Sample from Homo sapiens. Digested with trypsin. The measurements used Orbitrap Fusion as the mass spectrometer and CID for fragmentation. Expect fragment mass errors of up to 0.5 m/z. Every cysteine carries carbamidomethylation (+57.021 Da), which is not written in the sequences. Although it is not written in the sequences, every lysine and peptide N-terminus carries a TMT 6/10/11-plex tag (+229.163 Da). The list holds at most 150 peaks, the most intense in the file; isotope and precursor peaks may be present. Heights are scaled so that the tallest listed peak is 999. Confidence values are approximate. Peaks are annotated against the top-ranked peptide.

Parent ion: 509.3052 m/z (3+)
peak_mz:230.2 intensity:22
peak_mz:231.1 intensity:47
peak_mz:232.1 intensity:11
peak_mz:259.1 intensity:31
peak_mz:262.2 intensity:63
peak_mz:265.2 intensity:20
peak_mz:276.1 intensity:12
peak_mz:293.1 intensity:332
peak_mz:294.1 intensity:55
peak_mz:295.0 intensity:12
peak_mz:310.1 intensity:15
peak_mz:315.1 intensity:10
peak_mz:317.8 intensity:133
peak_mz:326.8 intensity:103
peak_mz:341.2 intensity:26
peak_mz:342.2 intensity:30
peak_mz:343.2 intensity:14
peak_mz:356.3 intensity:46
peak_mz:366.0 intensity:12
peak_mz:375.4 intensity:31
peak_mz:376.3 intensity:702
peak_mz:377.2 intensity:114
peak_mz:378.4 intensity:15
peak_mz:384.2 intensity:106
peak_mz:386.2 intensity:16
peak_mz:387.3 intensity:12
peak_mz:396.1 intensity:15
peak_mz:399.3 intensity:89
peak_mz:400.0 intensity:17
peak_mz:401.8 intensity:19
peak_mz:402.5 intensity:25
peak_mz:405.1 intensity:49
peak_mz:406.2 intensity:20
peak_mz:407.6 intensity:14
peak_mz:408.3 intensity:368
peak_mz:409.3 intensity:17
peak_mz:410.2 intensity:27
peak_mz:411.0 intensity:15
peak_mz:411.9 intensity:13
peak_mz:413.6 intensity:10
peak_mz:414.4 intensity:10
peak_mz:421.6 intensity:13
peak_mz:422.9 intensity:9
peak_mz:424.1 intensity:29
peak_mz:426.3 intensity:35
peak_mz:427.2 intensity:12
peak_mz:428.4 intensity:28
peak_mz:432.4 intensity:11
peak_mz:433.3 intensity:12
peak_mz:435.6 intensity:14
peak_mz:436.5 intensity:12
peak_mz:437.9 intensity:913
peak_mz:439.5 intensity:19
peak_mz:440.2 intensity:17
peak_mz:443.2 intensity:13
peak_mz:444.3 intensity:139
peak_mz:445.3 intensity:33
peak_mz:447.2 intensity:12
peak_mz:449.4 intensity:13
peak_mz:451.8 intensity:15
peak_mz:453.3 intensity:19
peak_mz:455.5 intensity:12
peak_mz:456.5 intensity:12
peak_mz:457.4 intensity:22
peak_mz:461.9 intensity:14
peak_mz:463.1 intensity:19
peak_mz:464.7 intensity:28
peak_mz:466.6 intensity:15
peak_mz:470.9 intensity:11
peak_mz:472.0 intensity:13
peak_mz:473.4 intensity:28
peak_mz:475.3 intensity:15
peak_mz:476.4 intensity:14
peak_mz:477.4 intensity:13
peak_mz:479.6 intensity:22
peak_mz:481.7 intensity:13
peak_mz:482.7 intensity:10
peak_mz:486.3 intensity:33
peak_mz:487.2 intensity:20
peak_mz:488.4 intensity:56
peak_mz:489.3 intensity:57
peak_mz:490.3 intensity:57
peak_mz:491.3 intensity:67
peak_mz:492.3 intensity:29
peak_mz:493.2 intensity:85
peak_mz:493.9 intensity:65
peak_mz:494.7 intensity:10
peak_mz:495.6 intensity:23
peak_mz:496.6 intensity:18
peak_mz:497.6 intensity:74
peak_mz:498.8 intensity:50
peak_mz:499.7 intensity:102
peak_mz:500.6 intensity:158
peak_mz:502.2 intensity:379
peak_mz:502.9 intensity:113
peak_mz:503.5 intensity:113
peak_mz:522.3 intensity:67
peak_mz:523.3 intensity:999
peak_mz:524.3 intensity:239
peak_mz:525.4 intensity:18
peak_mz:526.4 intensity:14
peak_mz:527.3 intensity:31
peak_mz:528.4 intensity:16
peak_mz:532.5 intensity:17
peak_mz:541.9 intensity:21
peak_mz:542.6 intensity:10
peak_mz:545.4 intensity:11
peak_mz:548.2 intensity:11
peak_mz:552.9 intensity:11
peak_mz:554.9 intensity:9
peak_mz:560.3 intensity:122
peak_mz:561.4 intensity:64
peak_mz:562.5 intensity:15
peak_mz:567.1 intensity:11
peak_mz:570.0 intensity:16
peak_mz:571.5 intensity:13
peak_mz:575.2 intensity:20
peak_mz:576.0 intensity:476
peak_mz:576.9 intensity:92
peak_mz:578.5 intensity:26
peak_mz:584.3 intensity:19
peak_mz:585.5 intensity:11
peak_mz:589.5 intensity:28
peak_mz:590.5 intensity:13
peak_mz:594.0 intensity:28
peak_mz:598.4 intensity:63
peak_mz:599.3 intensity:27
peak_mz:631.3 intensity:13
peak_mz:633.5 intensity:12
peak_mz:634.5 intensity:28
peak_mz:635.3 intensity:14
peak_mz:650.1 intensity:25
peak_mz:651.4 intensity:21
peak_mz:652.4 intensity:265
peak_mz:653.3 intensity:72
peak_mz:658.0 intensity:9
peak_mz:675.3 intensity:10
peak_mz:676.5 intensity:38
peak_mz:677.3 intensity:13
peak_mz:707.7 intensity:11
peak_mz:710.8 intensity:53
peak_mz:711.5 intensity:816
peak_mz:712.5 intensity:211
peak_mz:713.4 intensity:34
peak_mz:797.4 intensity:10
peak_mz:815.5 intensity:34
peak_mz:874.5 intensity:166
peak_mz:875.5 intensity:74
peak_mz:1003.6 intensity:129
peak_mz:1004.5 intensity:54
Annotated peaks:
376.3 → y1 +K
523.3 → y2 +F
652.4 → y3 +E
326.8 → y3^2+
815.5 → y4 +Y
408.3 → y4^2+
541.9 → y7^2+ +PGL
444.3 → b2 +LT
598.4 → b4 +PG
711.5 → b5 +L
874.5 → b6 +Y
437.9 → b6^2+
1003.6 → b7 +E
502.2 → b7^2+
576.0 → b8^2+ +F
399.3 → y4-H2O^2+
426.3 → b2-H2O
493.2 → y6^2+ or b7-H2O^2+
503.5 → precursor-H2O^3+
377.2 → y1 isotope
427.2 → b2-H2O isotope
445.3 → b2 isotope
524.3 → y2 isotope
599.3 → b4 isotope
653.3 → y3 isotope
712.5 → b5 isotope
875.5 → b6 isotope
1004.5 → b7 isotope
Peptide: LTPGLYEFK (confidence 99%)
Molecular formula: C68[13C]8H118N12[15N]2O18 | Theoretical neutral mass: 1524.8958 Da | Mass error: -1.3 ppm | Bonds covered: 6 of 8 | Taxon: Homo sapiens